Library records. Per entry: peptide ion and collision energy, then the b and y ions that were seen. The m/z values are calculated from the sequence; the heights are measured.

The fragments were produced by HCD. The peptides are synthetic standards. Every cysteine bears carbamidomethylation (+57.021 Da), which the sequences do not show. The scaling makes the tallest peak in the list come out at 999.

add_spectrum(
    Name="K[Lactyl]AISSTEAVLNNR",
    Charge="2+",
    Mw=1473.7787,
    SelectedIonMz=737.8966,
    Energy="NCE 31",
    productMz=[175.12, 272.16, 289.16, 330.68, 385.24, 395.20, 403.20, 458.75, 472.28, 502.26, 516.29, 559.31, 602.32, 615.36, 660.36, 686.39, 789.40, 815.44, 860.44, 916.48, 959.50, 1003.52, 1090.55, 1203.63, 1274.67],
    intensity=[110, 999, 76, 1, 675, 1, 149, 1, 91, 16, 246, 16, 24, 169, 8, 198, 2, 137, 17, 245, 19, 303, 850, 412, 150],
    assignment=["y1", "b2", "y2", "b6++", "b3", "b7++", "y3", "y8++", "b4", "y9++", "y4", "b5", "y11++", "y5", "b6", "y6", "b7", "y7", "b8", "y8", "b9", "y9", "y10", "y11", "y12"]
)

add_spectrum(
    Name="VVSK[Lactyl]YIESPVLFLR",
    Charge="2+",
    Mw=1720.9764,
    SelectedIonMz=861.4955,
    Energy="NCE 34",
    productMz=[175.12, 199.14, 288.20, 435.27, 548.36, 744.48, 831.51, 960.55, 1073.64, 1236.70, 1436.81, 1523.85],
    intensity=[467, 202, 258, 88, 65, 269, 527, 865, 855, 999, 100, 242],
    assignment=["y1", "b2", "y2", "y3", "y4", "y6", "y7", "y8", "y9", "y10", "y11", "y12"]
)

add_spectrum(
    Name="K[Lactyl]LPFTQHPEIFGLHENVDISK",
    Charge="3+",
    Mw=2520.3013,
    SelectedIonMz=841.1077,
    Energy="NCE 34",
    productMz=[147.11, 234.14, 314.21, 347.23, 462.26, 561.32],
    intensity=[418, 999, 176, 291, 342, 360],
    assignment=["y1", "y2", "b2", "y3", "y4", "y5"]
)

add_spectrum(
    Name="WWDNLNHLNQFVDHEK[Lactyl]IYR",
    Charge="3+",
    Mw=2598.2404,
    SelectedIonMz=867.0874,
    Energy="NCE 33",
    productMz=[175.12, 338.18, 373.17, 451.27, 459.25, 516.76, 651.38, 760.88, 780.43, 817.42, 885.95, 917.48, 942.97, 1032.51, 1056.53, 1114.05, 1131.58, 1207.09, 1278.65, 1321.61, 1406.71, 1520.75, 1633.83],
    intensity=[993, 288, 210, 175, 406, 137, 341, 217, 518, 184, 309, 999, 373, 966, 260, 512, 488, 136, 432, 158, 216, 584, 224],
    assignment=["y1", "y2", "b2", "y3", "y6++", "y7++", "y4", "y11++", "y5", "y12++", "y13++", "y6", "y14++", "y7", "y16++", "y17++", "y8", "y18++", "y9", "b10", "y10", "y11", "y12"]
)

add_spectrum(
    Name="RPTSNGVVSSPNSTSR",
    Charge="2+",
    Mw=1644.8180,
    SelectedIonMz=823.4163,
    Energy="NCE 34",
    productMz=[175.12, 254.16, 613.31, 712.37, 811.44, 835.39, 898.47, 934.46, 985.51, 1090.55, 1196.60, 1291.62, 1392.67, 1471.71, 1489.72],
    intensity=[809, 159, 443, 270, 510, 269, 393, 246, 749, 368, 201, 262, 278, 314, 999],
    assignment=["y1", "b2", "b6", "b7", "b8", "y8", "b9", "y9", "b10", "y11", "b12", "y13", "y14", "b15", "y15"]
)

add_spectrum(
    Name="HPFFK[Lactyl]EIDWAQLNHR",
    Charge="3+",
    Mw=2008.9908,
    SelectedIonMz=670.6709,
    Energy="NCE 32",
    productMz=[156.59, 175.12, 213.61, 235.12, 265.13, 270.16, 312.18, 334.19, 365.19, 369.70, 382.19, 426.22, 429.71, 462.74, 486.25, 520.26, 529.26, 539.30, 543.77, 576.80, 636.81, 641.32, 667.36, 729.37, 738.40, 741.38, 814.91, 849.92, 858.41, 888.45, 918.45, 924.48, 936.97, 971.50, 1039.51, 1086.53, 1152.59, 1272.60, 1281.63, 1343.64, 1481.75, 1628.82],
    intensity=[32, 601, 31, 954, 23, 94, 258, 118, 181, 180, 105, 548, 116, 236, 95, 125, 192, 686, 30, 36, 12, 72, 999, 222, 959, 49, 79, 57, 454, 45, 29, 355, 64, 115, 338, 354, 156, 35, 79, 67, 25, 2],
    assignment=["y2++", "y1", "y3++", "b2", "b4++", "y4++", "y2", "y5++", "b5++", "y6++", "b3", "y3", "b6++", "y7++", "b7++", "y8++", "b4", "y4", "b8++", "y9++", "b9++", "y10++", "y5", "b5", "y6", "y11++", "y12++", "b13++", "b6", "y13++", "b14++", "y7", "y14++", "b7", "y8", "b8", "y9", "b9", "y10", "b10", "y11", "y12"]
)

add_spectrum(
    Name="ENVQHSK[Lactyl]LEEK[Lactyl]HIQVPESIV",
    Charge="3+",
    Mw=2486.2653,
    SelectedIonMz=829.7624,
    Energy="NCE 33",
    productMz=[118.09, 231.17, 244.09, 318.20, 343.16, 471.22, 544.30, 608.28, 633.80, 643.37, 695.31, 733.86, 802.39, 858.93, 895.43, 922.96, 972.49, 1008.51, 1085.54, 1129.06, 1137.55, 1266.60, 1466.71, 1603.77, 1716.86, 1943.98],
    intensity=[84, 132, 135, 28, 79, 31, 171, 116, 15, 21, 64, 18, 445, 408, 83, 999, 882, 95, 96, 45, 103, 110, 180, 62, 41, 17],
    assignment=["y1", "y2", "b2", "y3", "b3", "b4", "y5", "b5", "b10++", "y6", "b6", "b11++", "b12++", "b13++", "b7", "b14++", "b15++", "b8", "b17++", "b18++", "b9", "b10", "b11", "b12", "b13", "b15"]
)

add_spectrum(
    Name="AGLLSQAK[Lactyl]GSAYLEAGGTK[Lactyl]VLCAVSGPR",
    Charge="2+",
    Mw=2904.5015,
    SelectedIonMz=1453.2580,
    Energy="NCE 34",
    productMz=[242.15, 416.23, 570.32, 586.33, 641.36, 841.48, 1373.72],
    intensity=[999, 802, 358, 363, 410, 344, 451],
    assignment=["b3", "y4", "b6", "y6", "b7", "b8", "y13"]
)

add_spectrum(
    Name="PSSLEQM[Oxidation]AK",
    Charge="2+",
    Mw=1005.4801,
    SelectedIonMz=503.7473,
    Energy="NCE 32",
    productMz=[147.11, 185.09, 218.15, 272.12, 365.19, 385.21, 493.24, 514.25, 622.29, 642.31, 735.37, 789.34, 822.40, 860.38, 909.43],
    intensity=[392, 794, 75, 194, 177, 105, 166, 221, 178, 74, 229, 21, 742, 41, 999],
    assignment=["y1", "b2", "y2", "b3", "y3", "b4", "y4", "b5", "y5", "b6", "y6", "b7", "y7", "b8", "y8"]
)

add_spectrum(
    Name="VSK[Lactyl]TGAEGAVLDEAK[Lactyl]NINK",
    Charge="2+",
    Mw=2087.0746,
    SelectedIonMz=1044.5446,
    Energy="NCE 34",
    productMz=[147.11, 187.11, 261.16, 374.24, 387.22, 488.27, 488.28, 688.40, 759.44, 873.43, 888.48, 1003.51, 1116.59, 1200.61, 1215.66, 1286.70, 1343.72, 1472.76, 1543.80, 1600.81, 1600.82, 1701.87],
    intensity=[329, 113, 525, 90, 274, 657, 657, 415, 413, 273, 762, 593, 999, 183, 569, 261, 883, 471, 163, 458, 458, 320],
    assignment=["y1", "b2", "y2", "y3", "b3", "b4", "y4", "y5", "y6", "b9", "y7", "y8", "y9", "b12", "y10", "y11", "y12", "y13", "y14", "b15", "y15", "y16"]
)